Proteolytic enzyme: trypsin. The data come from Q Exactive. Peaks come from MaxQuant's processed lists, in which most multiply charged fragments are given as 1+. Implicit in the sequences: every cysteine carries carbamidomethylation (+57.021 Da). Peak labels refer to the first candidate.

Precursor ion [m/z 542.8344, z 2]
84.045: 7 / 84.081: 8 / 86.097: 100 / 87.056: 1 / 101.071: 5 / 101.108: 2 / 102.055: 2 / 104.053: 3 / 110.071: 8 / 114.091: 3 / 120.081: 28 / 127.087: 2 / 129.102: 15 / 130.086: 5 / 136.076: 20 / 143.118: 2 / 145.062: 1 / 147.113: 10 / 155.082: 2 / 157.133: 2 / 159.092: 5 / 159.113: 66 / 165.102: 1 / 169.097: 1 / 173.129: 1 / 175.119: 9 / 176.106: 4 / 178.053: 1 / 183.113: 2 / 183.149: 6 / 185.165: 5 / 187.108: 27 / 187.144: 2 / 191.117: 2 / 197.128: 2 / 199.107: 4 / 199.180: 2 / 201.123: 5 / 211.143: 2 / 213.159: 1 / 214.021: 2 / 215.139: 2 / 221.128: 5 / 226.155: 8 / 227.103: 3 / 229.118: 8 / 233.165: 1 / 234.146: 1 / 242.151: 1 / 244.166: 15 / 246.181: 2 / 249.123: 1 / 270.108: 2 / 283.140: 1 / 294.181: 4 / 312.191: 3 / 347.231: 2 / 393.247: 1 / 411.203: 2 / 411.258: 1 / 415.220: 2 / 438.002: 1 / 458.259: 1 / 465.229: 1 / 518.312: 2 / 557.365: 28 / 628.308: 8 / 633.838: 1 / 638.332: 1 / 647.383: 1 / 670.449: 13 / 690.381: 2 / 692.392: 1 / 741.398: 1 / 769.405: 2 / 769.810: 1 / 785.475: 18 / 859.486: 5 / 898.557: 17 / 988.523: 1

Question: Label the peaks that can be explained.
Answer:
147.113: y1 +K
246.181: y2 +V
347.231: y3 +T
557.365: y5 +PL
670.449: y6 +I
785.475: y7 +D
393.247: y7 2+
898.557: y8 +I
187.108: b2 +SV
415.220: b4 +ID
129.102: y1-H2O
130.086: y1-NH3
169.097: b2-H2O
159.113: a2
173.129: internal TV-CO
183.113: internal TV-H2O
183.149: internal IP-CO
185.165: internal VI-CO
187.144: internal LT-CO
197.128: internal LT-H2O
201.123: internal TV
211.143: internal IP
213.159: internal VI
215.139: internal LT
229.118: internal ID
294.181: internal PLT-H2O
312.191: internal PLT
411.258: internal PLTV
84.081: imm. K-NH3
86.097: imm. L/I
101.108: imm. K

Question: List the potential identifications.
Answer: SVIDIPLTVK, 99%

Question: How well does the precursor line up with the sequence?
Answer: That is an error of +0.3 ppm, since the calculated m/z is 542.8343.